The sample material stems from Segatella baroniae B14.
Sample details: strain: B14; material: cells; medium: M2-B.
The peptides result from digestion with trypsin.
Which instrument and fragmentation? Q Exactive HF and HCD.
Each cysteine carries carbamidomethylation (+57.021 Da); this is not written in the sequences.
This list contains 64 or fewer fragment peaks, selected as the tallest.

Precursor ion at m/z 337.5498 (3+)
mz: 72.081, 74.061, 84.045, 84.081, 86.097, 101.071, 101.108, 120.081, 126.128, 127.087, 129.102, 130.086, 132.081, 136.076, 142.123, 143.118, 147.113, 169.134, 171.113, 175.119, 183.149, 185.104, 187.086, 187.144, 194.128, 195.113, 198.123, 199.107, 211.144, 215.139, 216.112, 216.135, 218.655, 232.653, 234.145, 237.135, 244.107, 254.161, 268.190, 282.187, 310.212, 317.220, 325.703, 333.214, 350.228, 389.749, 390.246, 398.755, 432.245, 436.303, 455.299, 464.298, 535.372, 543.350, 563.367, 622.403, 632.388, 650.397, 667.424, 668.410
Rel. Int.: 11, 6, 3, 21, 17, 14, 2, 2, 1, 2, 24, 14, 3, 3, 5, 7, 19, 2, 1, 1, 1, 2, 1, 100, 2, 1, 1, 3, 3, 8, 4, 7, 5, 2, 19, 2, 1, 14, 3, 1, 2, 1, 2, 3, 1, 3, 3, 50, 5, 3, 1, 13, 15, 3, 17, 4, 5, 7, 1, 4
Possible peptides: {"TLPRPLVSK": "almost certain, 99%"}
Chemical formula: C46H83N13O12
Theoretical neutral mass: 1009.6284 Da
Mass error: -0.8 ppm
Explained intensity: 77%
Bond coverage: 7 of 8
Neutral mass: 1009.628 Da
Fragment assignments: {"y1": 147.113, "y1++": 74.061, "y2": 234.145, "y3": 333.214, "y5": 543.350, "y6++": 350.228, "y7++": 398.755, "y8++": 455.299, "b2": 215.139, "y1-H2O": 129.102, "y1-NH3": 130.086, "y2-H2O": 216.135, "y7-H2O++": 389.749, "y7-NH3++": 390.246, "a2": 187.144, "internal LP-CO": 183.149, "internal LP": 211.144, "internal PR": 254.161, "internal PLV": 310.212, "internal LPRP": 464.298, "internal PRPLV": 563.367, "internal PRPLVS": 650.397, "imm. V": 72.081, "imm. K-NH3": 84.081, "imm. L/I": 86.097, "imm. K": 101.108}